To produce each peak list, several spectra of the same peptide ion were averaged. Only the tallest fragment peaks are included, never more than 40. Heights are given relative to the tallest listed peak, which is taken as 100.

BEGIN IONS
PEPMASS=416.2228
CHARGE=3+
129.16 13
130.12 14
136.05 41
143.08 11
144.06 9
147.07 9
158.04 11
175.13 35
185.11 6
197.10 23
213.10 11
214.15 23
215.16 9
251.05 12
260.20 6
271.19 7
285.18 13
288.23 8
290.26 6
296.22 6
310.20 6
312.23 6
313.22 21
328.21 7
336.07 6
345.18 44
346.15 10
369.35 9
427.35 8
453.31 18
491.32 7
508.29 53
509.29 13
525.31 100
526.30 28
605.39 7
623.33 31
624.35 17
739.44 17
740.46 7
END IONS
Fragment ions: y1 175.13, y2 288.23, y3 345.18, y4 508.29, y5 623.33, y5 2+ 312.23, b2 214.15, b3 313.22, b5 525.31, b7 739.44, y1-NH3 158.04, y2-NH3 271.19, y3-NH3 328.21, y4-NH3 491.32, y5-H2O 605.39, b2-NH3 197.10, b3-NH3 296.22, a3 285.18, imm Y 136.05, y4 13C 509.29, b5 13C 526.30, b7 13C 740.46
ID: GRVPDVDYGLR
Assignment confidence: 99%
Could also be: n/a
PTMs: none | Molecular formula: C54H87N17O17 | Monoisotopic mass: 1245.6466 Da | Share of listed intensity explained: 74% | Residues the ladder does not order: G1-R2, P4-D5

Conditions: Sample source (organism): Zea mays. Ions fragmented via HCD. Fragment masses are of low resolution, good to about 0.5 m/z.